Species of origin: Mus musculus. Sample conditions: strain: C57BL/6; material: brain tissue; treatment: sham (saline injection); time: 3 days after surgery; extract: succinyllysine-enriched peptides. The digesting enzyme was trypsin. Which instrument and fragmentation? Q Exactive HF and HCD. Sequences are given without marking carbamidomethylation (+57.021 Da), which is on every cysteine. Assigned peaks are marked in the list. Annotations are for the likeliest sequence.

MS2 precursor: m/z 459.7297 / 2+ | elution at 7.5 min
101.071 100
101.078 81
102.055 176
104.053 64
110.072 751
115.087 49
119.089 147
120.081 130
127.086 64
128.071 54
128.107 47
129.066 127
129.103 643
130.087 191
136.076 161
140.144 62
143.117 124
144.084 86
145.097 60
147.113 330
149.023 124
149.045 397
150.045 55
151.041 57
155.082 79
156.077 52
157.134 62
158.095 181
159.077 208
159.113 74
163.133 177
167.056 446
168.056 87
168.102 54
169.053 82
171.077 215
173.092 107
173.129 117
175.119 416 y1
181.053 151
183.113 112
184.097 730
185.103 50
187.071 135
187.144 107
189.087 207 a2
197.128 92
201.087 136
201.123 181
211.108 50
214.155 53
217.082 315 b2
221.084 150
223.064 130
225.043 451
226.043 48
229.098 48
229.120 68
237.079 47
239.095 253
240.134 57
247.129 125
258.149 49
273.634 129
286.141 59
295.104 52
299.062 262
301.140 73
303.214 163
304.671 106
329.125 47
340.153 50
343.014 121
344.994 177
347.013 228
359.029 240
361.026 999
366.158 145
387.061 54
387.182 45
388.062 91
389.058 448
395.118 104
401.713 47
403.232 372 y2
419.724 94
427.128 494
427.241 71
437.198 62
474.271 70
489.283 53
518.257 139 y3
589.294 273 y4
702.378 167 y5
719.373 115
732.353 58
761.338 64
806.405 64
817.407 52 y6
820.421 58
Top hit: TDLADK[Succinyl]R
Match confidence: fairly confident, 90%
Mods: succinylation on K6
Theoretical neutral mass: 917.4454 Da
Precursor mass error: -0.6 ppm
Explained intensity: 12%
Bond coverage: 6 of 6
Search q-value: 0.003